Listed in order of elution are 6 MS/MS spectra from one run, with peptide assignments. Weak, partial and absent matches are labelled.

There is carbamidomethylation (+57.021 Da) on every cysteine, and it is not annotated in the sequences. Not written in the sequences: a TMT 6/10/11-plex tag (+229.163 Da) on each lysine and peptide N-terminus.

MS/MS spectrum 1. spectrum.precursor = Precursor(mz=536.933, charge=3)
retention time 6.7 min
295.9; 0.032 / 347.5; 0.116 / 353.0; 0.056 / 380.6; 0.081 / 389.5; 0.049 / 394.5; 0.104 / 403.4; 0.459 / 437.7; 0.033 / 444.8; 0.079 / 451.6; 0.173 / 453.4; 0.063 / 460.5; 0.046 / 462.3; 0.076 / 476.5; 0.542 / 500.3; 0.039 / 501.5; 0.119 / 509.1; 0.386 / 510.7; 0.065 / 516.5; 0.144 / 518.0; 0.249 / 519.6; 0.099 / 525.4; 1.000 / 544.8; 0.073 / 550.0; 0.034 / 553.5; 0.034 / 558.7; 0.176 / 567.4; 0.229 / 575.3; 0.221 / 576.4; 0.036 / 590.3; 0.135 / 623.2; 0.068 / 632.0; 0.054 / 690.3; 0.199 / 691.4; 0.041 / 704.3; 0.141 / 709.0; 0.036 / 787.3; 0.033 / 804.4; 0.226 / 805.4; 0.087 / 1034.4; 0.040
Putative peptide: TMQNTNDVETAR (0.99)
Measured neutral mass: 1607.777 Da
Fragment ions: 476.5: y_4, 575.3: y_5, 690.3: y_6, 804.4: y_7, 453.4: y_8^2, 462.3: b_2, 590.3: b_3, 704.3: b_4, 1034.4: b_7, 518.0: b_7^2, 567.4: b_8^2, 632.0: b_9^2, 509.1: b_7-H2O^2, 709.0: b_11-H2O^2, 576.4: y_5 isotope, 691.4: y_6 isotope

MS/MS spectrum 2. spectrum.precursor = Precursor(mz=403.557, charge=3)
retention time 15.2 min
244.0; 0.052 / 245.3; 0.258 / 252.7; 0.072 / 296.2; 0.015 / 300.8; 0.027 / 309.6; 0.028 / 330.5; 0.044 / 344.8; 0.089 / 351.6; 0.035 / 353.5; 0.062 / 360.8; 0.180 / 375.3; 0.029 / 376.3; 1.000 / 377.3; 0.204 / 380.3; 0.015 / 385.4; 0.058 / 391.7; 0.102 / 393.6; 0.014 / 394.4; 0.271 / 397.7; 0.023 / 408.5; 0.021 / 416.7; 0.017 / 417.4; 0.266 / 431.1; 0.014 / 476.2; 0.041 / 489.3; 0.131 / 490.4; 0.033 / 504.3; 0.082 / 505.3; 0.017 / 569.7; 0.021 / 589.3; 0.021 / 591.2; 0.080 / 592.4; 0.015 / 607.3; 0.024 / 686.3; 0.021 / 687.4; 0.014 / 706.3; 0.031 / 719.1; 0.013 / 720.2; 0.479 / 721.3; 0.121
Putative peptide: SGDETNK (0.75)
Measured neutral mass: 1207.649 Da
Fragment ions: 376.3: y_1, 591.2: y_3, 720.2: y_4, 360.8: y_4^2, 489.3: b_3, 245.3: b_3^2, 309.6: b_4^2, 417.4: b_6^2, 397.7: p-H2O^3, 377.3: y_1 isotope, 592.4: y_3 isotope, 721.3: y_4 isotope

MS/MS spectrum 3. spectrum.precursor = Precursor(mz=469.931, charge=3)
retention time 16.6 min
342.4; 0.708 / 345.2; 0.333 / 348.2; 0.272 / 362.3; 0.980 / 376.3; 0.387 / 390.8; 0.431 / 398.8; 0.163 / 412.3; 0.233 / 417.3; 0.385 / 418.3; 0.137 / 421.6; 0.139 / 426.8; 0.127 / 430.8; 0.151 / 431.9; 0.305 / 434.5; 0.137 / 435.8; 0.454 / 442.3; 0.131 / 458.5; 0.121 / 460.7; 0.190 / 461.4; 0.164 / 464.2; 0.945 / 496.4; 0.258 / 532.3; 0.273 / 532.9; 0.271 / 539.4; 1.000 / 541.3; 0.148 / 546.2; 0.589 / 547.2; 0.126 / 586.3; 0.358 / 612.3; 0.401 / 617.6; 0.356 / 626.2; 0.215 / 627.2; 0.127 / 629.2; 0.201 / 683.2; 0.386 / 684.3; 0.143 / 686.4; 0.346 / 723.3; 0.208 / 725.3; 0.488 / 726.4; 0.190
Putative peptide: DPVALHELER (0.99)
Measured neutral mass: 1406.771 Da
Fragment ions: 417.3: y_3, 546.2: y_4, 683.2: y_5, 342.4: y_5^2, 398.8: y_6^2, 434.5: y_7^2, 532.3: y_9^2, 345.2: b_1, 442.3: b_2, 541.3: b_3, 612.3: b_4, 725.3: b_5, 431.9: b_6^2, 496.4: b_7^2, 617.6: b_9^2, 464.2: p-H2O^3, 418.3: y_3 isotope, 547.2: y_4 isotope, 684.3: y_5 isotope, 726.4: b_5 isotope

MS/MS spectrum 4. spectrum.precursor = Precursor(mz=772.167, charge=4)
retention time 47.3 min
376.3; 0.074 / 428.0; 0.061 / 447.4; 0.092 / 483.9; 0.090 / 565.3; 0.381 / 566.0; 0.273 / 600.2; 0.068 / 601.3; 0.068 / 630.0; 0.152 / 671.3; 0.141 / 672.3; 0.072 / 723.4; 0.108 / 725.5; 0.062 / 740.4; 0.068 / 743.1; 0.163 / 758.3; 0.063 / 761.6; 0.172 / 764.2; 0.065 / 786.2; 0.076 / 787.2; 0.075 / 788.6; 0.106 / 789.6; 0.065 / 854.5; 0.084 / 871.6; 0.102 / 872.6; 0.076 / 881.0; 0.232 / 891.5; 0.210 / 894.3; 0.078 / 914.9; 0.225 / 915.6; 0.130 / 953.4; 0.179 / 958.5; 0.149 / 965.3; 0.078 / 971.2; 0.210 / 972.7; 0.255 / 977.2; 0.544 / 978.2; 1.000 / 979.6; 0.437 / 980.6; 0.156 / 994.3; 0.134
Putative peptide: NAGQAVTIVAQYRPEEYSRFEAK (0.99)
Measured neutral mass: 3084.639 Da
Fragment ions: 376.3: y_1, 447.4: y_2, 483.9: y_6^2, 565.3: y_7^2, 630.0: y_8^2, 743.1: y_10^2, 600.2: b_4, 671.3: b_5, 871.6: b_7, 788.6: b_19^3, 854.5: b_7-NH3, 723.4: y_4 or b_12^2, 914.9: b_15^2 or y_22^3, 672.3: b_5 isotope

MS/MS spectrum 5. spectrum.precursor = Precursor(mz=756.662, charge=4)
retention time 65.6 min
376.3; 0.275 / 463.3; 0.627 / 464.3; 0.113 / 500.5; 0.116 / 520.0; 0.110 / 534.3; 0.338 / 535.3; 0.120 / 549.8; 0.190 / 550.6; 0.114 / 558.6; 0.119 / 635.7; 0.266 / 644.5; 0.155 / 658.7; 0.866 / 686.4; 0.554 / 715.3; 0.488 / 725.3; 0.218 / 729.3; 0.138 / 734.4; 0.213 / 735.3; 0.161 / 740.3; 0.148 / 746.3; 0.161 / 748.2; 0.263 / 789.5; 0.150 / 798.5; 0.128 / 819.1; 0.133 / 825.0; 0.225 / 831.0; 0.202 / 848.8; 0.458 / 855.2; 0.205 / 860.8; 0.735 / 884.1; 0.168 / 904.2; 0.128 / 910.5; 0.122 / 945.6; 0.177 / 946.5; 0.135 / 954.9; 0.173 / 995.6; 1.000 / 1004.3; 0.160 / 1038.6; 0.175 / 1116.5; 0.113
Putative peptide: LQESTQTVQALQYSTVDGPLTASK (0.90)
Measured neutral mass: 3022.619 Da
Fragment ions: 376.3: y_1, 463.3: y_2, 534.3: y_3, 748.2: y_5, 734.4: y_12^2, 798.5: y_13^2, 855.2: y_14^2, 860.8: b_13^2, 904.2: b_14^2, 789.5: y_13-H2O^2, 945.6: b_15-H2O^2 or y_16-H2O^2, 954.9: y_16^2 or b_15^2, 1004.3: y_17^2 or b_16^2, 1116.5: b_8 or y_9, 464.3: y_2 isotope, 535.3: y_3 isotope

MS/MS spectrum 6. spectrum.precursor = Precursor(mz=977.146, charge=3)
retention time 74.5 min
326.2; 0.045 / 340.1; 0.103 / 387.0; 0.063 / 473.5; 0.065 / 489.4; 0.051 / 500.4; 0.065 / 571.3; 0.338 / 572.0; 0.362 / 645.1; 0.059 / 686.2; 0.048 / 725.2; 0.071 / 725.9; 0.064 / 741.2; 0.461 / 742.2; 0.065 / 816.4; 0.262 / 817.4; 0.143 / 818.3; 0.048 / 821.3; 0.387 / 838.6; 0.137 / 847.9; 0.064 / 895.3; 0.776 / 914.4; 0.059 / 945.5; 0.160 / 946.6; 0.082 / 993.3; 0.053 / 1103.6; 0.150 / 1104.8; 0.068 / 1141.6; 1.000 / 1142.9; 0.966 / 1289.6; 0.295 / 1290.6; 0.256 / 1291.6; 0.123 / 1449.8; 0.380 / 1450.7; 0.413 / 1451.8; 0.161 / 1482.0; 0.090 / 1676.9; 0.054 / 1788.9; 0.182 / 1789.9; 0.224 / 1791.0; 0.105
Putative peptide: LDSEEGDGAWCPEIPVEPDDLK (0.90)
Measured neutral mass: 2928.416 Da
Fragment ions: 489.4: y_2, 816.4: y_5, 945.5: y_6, 473.5: y_6^2, 1141.6: y_8, 571.3: y_8^2, 741.2: y_11^2, 821.3: y_12^2, 914.4: y_13^2, 1103.6: b_9, 1289.6: b_10, 1449.8: b_11, 725.2: b_11^2, 838.6: b_13^2, 1788.9: b_14, 895.3: b_14^2, 993.3: b_16^2, 817.4: y_5 isotope, 946.6: y_6 isotope, 1104.8: b_9 isotope, 1290.6: b_10 isotope, 1450.7: b_11 isotope, 1789.9: b_14 isotope

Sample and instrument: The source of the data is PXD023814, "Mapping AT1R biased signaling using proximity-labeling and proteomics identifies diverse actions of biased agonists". Material from Homo sapiens was analysed. Experimental condition: material: cells (streptavidin-enriched proximity-labeled proteins); genotype: doxycycline-inducible AT1R-APEX overexpression; extract: biotin-streptavidin enrichment; method: TMT multiplexed labeling, Orbitrap. Protein cleavage by trypsin. Which fragmentation method? CID. MS2 resolution: low (0.5 m/z tolerance).